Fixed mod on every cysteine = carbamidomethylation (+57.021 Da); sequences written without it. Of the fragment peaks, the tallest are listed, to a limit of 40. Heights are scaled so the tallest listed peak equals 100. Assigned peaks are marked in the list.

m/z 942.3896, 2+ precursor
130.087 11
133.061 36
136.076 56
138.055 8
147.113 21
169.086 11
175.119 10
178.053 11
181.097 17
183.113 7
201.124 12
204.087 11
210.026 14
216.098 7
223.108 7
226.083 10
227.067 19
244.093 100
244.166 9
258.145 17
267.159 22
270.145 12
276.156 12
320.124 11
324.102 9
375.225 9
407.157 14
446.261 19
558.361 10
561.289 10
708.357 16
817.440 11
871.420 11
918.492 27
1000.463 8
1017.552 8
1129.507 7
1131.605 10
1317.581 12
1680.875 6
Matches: no confident match
Measured neutral mass: 1882.765 Da

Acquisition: The protease here was trypsin. Acquisition details: instrument Q Exactive, fragmentation HCD.